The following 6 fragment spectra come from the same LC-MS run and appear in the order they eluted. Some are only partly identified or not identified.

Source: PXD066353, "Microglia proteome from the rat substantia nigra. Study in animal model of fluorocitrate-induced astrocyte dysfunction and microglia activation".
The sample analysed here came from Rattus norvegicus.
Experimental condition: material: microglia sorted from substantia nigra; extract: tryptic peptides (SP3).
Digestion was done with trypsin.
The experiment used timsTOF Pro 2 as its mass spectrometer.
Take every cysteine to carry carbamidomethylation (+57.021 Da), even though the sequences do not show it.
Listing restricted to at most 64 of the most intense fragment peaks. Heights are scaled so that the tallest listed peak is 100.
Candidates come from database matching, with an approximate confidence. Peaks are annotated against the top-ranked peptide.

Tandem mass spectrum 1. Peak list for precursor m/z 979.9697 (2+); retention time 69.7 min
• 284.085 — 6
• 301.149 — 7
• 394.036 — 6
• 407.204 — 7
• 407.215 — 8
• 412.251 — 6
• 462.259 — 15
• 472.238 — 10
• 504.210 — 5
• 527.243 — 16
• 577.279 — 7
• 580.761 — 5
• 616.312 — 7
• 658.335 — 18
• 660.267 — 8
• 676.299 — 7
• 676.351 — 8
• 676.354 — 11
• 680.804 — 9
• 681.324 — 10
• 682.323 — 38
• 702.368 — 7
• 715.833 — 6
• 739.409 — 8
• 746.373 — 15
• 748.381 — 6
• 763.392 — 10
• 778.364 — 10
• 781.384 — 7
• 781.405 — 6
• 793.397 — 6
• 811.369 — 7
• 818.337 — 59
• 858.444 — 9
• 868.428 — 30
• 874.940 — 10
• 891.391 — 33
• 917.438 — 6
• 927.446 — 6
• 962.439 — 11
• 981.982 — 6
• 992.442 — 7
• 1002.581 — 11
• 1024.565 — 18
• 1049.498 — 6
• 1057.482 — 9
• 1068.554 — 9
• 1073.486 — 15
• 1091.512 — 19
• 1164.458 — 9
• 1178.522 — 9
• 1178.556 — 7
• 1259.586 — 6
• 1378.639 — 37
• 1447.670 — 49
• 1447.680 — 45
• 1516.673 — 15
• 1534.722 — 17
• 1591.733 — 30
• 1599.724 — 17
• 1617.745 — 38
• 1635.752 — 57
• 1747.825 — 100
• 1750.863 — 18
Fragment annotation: 407.215: y(4) | 504.210: b(5) | 660.267: b(7)-H2O | 682.323: y(7) | 763.392: y(8)-H2O | 781.384: y(8) | 868.428: y(9) | 891.391: b(9) | 992.442: b(10) | 1068.554: y(11) | 1073.486: b(11)-H2O | 1091.512: b(11) | 1178.522: b(12) | 1259.586: b(13)-H2O | 1378.639: b(14) | 1447.670: b(15)-H2O | 1534.722: b(16)-H2O | 1635.752: b(17)-H2O
Best match: MSGDLSSNVTVSVTSSTISS
Confidence: 0.90
Calculated monoisotopic mass: 1957.9150 Da
Residues whose order the peaks leave open: M1-L5, S6-V9, T17-S20

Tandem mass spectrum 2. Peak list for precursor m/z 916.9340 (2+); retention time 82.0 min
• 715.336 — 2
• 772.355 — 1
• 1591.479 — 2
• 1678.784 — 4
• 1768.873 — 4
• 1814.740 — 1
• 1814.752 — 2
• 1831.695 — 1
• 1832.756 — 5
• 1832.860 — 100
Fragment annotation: 715.336: y(7) | 772.355: y(8) | 1678.784: y(18) | 1832.860: parent
Best match: GPPGPM[Oxidation]GPP[Oxidation]GLAGPP[Oxidation]GESGR
Confidence: 0.15
Not ruled out: GPP[Oxidation]GPM[Oxidation]GPPGLAGPP[Oxidation]GESGR - 0.15
Too few site-determining ions to place the modification firmly.

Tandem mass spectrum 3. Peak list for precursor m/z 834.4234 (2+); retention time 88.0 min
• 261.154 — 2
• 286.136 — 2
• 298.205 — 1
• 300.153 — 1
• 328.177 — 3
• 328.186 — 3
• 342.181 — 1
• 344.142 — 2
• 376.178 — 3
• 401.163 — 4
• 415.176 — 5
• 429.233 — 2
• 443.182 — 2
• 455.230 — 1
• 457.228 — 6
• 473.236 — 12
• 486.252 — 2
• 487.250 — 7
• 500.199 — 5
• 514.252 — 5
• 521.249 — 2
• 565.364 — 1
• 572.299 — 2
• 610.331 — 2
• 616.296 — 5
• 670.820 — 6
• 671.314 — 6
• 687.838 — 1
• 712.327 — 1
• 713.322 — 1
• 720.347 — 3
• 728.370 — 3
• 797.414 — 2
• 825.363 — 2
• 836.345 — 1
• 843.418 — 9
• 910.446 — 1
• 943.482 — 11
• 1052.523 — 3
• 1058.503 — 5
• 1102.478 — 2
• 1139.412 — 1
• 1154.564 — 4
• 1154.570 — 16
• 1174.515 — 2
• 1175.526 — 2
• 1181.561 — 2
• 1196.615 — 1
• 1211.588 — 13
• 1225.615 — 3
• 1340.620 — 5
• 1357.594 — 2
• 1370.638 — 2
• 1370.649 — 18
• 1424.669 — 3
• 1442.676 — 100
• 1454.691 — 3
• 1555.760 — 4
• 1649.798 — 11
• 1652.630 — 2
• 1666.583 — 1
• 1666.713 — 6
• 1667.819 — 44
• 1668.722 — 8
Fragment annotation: 261.154: y(2) | 376.178: y(3) | 473.236: y(4) | 565.364: b(6) | 572.299: y(5) | 712.327: y(14)-H2O(2+) | 1174.515: y(11) | 1175.526: y(11) 13C | 1370.638: y(13)
Best match: LIAPVADDETAVPN[Deamidated]NK
Confidence: 0.35

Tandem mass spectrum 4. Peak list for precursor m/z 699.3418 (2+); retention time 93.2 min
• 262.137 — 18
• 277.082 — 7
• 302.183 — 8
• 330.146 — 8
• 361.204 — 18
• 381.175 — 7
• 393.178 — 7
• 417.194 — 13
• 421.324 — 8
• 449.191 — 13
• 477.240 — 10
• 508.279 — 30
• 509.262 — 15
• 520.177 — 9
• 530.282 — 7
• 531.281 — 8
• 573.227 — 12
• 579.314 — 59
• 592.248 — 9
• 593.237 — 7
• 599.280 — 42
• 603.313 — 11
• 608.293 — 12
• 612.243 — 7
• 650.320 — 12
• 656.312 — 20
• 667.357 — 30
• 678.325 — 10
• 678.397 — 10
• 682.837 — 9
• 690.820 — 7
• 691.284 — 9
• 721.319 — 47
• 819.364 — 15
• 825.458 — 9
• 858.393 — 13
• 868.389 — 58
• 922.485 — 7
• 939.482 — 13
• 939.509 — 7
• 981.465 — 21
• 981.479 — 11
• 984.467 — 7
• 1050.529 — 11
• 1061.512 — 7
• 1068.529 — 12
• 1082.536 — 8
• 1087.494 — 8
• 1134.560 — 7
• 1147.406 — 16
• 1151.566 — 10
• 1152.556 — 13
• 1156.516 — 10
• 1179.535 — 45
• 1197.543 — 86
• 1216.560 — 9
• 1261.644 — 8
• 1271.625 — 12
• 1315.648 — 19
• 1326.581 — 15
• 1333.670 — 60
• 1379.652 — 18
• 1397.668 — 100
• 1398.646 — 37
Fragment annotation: none made
Best match: none found

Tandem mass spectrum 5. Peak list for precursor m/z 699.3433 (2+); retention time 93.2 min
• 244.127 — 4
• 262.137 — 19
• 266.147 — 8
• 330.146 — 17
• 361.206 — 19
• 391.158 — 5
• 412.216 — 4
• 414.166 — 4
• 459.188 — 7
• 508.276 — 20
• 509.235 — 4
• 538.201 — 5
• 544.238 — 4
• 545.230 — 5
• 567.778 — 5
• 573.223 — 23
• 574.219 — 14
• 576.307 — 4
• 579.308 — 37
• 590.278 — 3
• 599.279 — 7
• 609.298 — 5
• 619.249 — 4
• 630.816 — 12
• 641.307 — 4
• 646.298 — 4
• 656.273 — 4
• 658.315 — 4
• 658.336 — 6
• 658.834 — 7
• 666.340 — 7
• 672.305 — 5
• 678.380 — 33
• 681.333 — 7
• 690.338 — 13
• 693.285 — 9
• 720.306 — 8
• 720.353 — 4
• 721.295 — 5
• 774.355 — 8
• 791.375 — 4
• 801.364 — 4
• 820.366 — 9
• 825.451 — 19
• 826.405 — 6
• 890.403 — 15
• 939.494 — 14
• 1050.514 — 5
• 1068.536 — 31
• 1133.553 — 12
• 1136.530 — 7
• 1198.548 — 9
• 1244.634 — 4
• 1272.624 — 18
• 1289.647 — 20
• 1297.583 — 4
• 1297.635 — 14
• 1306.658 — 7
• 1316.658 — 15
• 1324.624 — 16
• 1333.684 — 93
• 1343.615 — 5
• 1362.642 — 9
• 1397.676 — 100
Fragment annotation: 244.127: y(2)-H2O | 262.137: y(2) | 266.147: b(3)-CH4SO | 330.146: b(3) | 361.206: y(3) | 391.158: internal ENF | 459.188: b(4) | 508.276: y(4) | 509.235: b(5)-CH4SO | 573.223: b(5) | 579.308: y(5) | 599.279: y(10)-H2O(2+) | 678.380: y(6) | 690.338: parent-H2O(2+) | 720.306: b(6) | 801.364: b(7)-H2O | 825.451: y(7) | 826.405: b(8)-CH4SO | 890.403: b(8) | 939.494: y(8) | 1050.514: y(9)-H2O | 1068.536: y(9) | 1136.530: b(10) | 1198.548: y(10)-NH3 | 1297.635: y(11)-NH3 | 1397.676: parent
Best match: T[Dehydrated]VM[Oxidation]ENFVAFVDK
Confidence: 0.85
Not ruled out: TVM[Oxidation]E[Dehydrated]NFVAFVDK - 0.05
Too few site-determining ions to place the modification firmly.
Calculated monoisotopic mass: 1396.6697 Da
Residues whose order the peaks leave open: T1-M3, D11-K12

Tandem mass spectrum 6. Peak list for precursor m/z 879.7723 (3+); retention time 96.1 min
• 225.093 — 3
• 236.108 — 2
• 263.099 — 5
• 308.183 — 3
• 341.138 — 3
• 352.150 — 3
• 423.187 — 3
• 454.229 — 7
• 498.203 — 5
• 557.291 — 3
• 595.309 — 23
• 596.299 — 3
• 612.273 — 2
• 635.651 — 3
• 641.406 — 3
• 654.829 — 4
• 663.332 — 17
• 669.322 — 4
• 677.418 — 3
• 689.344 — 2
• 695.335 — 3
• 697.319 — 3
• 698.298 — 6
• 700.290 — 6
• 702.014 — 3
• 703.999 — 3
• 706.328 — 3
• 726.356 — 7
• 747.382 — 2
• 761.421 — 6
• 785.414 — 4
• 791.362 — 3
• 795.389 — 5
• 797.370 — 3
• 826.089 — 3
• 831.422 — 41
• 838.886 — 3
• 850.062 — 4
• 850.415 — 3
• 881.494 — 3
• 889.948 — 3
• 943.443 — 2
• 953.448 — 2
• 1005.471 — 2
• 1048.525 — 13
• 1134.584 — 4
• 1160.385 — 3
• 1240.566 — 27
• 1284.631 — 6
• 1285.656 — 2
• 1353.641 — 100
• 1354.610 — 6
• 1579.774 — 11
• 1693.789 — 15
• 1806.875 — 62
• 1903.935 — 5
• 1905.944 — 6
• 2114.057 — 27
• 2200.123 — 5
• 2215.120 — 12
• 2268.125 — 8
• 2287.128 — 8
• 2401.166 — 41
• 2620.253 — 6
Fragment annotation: 352.150: y(3) | 423.187: y(4) | 454.229: internal IPEN | 595.309: internal PPLTAD | 612.273: b(11)-NH3(2+) | 698.298: b(6) | 797.370: b(7) | 831.422: y(8) | 838.886: b(15)-NH3(2+) | 943.443: b(17)-H2O(2+) | 1048.525: b(19)-H2O(2+) | 1134.584: b(21)-H2O(2+) | 1240.566: b(11) | 1284.631: y(12) | 1353.641: b(12) | 1693.789: b(15) | 1806.875: b(16) | 1903.935: b(17) | 2114.057: b(19) | 2215.120: b(20) | 2268.125: b(21)-H2O | 2401.166: b(22)
Best match: SHCIAEVEKDAIPENLPPLTADFA
Confidence: 0.90
Calculated monoisotopic mass: 2636.2792 Da
Residues whose order the peaks leave open: S1-E6, E8-A11, P13-N15, P18-L19, F23-A24